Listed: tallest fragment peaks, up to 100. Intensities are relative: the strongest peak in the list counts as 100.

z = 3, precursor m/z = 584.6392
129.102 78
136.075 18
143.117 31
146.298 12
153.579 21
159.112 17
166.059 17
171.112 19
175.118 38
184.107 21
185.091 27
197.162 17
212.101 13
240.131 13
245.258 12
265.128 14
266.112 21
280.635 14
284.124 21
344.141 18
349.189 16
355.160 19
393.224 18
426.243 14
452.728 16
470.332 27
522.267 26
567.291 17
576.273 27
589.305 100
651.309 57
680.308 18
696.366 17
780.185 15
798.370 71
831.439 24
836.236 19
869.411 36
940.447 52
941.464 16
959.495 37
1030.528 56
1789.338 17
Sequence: KLDDIHAQLEPYGPR
Confidence in the match: 90%
Modified residues: none
Formula: C78H122N22O24
Theoretical neutral mass: 1750.9002 Da
Backbone bonds with an ion: 5 of 14
Measured neutral mass: 1750.896 Da
Order taken from the database: K1-H6, L9-E10, P11-P14
Matched peaks:
175.118,y1
589.305,y5
831.439,y7
959.495,y8
1030.528,y9
452.728,b8-NH3++
344.141,LDD internal
136.075,immonium Y
Further peaks fit a co-eluting peptide: QTAAFEEFAR (2+), giving y3 393.224, y4 522.267, y5 651.309, y6 798.370, y7 869.411, y8 940.447

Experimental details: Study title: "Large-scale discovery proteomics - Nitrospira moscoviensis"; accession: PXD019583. The biological material was derived from Nitrospira moscoviensis. The sample: run type: fraction series; strain: M-1; genome: NZ_CP011801.1; material: cells; medium: NOB mineral salts medium with nitrite; setting: membrane bioreactor, steady state; extract: soluble protein fraction, high pH reversed-phase fractionated; fraction: high pH fraction 8. Enzymatic digestion was performed using trypsin. These spectra were measured on Q Exactive.